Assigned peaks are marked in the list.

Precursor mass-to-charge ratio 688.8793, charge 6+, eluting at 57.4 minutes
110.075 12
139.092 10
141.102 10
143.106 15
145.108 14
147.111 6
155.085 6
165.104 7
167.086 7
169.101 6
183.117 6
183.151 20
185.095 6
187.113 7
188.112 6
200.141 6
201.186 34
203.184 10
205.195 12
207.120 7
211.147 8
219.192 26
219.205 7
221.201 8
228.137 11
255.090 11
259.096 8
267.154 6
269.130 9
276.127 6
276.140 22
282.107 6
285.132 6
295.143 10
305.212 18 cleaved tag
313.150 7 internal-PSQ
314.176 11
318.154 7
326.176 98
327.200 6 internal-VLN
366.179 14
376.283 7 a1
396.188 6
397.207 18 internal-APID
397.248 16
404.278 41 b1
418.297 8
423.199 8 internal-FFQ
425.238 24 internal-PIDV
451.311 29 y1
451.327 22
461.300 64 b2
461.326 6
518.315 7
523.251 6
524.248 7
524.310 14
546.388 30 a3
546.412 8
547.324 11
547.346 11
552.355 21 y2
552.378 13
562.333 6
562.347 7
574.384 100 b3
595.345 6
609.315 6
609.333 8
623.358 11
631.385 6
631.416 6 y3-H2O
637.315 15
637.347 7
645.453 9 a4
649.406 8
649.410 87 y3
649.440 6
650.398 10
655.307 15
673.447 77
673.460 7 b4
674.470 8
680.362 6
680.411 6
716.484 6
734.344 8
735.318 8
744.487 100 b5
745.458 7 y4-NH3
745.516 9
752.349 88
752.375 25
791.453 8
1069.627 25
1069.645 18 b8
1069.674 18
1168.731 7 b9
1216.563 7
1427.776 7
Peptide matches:
#1 [iTRAQ8plex]-VGLVAPIDVVVPPGNTGLDPSQTSFFQVLNIPTK[iTRAQ8plex] 90%
PTMs: an iTRAQ 8-plex tag on the N-terminus and an iTRAQ 8-plex tag on K34; Formula: C176[13C]14H307N45[15N]2O54; Monoisotopic mass: 4127.3132 Da; Mass error: -19.6 ppm; Intensity explained: 37%; Cleavages seen: 10 of 33; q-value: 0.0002

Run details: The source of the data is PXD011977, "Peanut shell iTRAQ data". The origin of the sample is Arachis hypogaea. Sample details: run type: fraction series; material: shell; extract: high-pH reversed-phase peptide fraction; itraq channels: mixed treatment conditions. The digesting enzyme was trypsin. The experiment used TripleTOF 5600 as its mass spectrometer.